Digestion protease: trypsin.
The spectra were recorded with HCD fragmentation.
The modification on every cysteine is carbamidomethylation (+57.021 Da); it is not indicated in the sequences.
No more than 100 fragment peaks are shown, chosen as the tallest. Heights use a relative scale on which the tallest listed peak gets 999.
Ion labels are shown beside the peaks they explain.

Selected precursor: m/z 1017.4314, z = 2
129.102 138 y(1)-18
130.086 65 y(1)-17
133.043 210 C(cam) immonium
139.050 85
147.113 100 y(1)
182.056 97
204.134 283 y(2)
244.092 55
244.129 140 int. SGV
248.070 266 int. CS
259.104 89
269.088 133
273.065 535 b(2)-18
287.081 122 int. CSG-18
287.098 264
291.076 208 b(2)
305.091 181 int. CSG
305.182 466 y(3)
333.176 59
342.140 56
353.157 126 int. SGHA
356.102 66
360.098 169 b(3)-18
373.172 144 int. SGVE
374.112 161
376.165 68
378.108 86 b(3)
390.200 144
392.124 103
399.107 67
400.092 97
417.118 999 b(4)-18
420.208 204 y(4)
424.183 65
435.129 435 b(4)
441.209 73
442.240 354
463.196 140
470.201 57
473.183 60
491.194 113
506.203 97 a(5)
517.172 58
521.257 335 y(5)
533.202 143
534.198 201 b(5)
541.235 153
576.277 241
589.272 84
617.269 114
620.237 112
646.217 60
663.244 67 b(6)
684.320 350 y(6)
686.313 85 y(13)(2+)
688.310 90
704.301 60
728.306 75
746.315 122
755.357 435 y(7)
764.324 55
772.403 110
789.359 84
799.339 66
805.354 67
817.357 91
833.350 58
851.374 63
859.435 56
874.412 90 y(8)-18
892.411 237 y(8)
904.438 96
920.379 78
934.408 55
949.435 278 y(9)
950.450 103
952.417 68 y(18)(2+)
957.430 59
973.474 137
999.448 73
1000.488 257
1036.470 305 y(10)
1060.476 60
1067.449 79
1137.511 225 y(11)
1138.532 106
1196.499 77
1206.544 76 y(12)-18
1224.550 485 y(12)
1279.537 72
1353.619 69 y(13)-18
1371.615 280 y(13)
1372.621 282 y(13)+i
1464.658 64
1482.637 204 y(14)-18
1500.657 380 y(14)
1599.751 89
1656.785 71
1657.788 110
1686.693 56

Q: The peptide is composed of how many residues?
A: 19 residues long.

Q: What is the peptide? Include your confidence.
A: (carb)-SCSGVEFSTSGHAYTDTGK
P(correct): 99%

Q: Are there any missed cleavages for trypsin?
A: No.

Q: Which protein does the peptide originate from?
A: Non-selective voltage-gated ion channel VDAC3 (VDAC3, Q9Y277), residues 35 to 53.

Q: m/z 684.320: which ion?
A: The ion at m/z 684.320 is y(6), corresponding to the last 6 residues (YTDTGK), charge 1+.

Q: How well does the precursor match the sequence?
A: Computed m/z 1017.4289, giving +2.5 ppm error.